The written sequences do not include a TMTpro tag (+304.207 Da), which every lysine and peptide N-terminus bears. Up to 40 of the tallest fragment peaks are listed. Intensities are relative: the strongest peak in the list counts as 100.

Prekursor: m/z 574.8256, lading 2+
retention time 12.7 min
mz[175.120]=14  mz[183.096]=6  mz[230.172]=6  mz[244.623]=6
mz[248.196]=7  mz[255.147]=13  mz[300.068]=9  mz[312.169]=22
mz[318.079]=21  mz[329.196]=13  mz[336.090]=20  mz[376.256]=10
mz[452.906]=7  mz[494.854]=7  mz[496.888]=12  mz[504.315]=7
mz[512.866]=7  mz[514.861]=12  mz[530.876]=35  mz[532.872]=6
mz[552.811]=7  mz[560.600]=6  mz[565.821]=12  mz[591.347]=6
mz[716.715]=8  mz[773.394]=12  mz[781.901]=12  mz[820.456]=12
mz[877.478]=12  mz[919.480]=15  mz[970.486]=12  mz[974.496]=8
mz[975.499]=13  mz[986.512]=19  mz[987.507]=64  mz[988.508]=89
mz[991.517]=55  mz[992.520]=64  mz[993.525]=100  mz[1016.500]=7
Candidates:
* AGASTQGPR: 99%
Modified residues: only the fixed ones
Calculated mass: 1147.6270 Da
Matched intensity: 17%
Source protein: Kinase suppressor of Ras 1 (Ksr1, Q61097)
Residues: 204-212
Organism: Mus musculus
Peak annotations:
mz[175.120]=14 [y1+]  mz[183.096]=6 [none]  mz[230.172]=6 [none]  mz[244.623]=6 [none]
mz[248.196]=7 [none]  mz[255.147]=13 [y2-NH3+]  mz[300.068]=9 [none]  mz[312.169]=22 [y3-NH3+]
mz[318.079]=21 [none]  mz[329.196]=13 [y3+]  mz[336.090]=20 [none]  mz[376.256]=10 [b1+]
mz[452.906]=7 [none]  mz[494.854]=7 [none]  mz[496.888]=12 [none]  mz[504.315]=7 [b3+]
mz[512.866]=7 [none]  mz[514.861]=12 [none]  mz[530.876]=35 [none]  mz[532.872]=6 [none]
mz[552.811]=7 [none]  mz[560.600]=6 [none]  mz[565.821]=12 [precursor-H2O++]  mz[591.347]=6 [b4+]
mz[716.715]=8 [none]  mz[773.394]=12 [y8+]  mz[781.901]=12 [none]  mz[820.456]=12 [b6+]
mz[877.478]=12 [b7+]  mz[919.480]=15 [none]  mz[970.486]=12 [none]  mz[974.496]=8 [none]
mz[975.499]=13 [none]  mz[986.512]=19 [none]  mz[987.507]=64 [none]  mz[988.508]=89 [none]
mz[991.517]=55 [none]  mz[992.520]=64 [none]  mz[993.525]=100 [none]  mz[1016.500]=7 [none]

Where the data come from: Sample from Mus musculus. Protease used: trypsin. Instrument: Orbitrap Exploris 480; fragmentation: HCD.